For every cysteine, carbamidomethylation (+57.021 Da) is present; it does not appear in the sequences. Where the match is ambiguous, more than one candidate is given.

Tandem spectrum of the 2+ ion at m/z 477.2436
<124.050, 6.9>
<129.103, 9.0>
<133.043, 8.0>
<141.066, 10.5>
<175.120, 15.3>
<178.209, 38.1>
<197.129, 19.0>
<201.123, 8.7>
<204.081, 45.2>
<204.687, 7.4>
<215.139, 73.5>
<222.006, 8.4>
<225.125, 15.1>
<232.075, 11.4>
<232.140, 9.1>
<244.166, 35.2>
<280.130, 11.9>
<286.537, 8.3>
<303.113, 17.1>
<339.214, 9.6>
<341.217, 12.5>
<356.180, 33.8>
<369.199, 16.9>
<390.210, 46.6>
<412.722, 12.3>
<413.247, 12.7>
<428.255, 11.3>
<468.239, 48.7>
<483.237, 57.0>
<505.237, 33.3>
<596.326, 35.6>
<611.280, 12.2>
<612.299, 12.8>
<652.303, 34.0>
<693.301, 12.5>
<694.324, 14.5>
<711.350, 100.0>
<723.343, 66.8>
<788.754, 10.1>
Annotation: 175.120: y1 | 215.139: a2 | 225.125: b2-H2O | 232.140: y2 | 356.180: y6²⁺ | 369.199: y3 | 412.722: y7²⁺ | 468.239: precursor-H2O²⁺ | 483.237: y4 | 596.326: y5 | 694.324: y6-NH3 | 711.350: y6
Possible sequences:
* ELDLNHGR [99%]
Precursor error: +0.0 ppm
Intensity explained: 45%
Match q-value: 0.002
Measured neutral mass: 952.473 Da

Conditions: Species in the dataset: Spodoptera frugiperda and Trichoplusia ni. Recorded for this sample: strain: High Five; material: cells; extract: tryptic peptides, high pH reversed-phase prefractionated; method: MaxQuant Andromeda peak list, HCD FTMS. Proteins were digested with trypsin. The peak lists were processed by MaxQuant, which moves fragments of known charge to their 1+ m/z.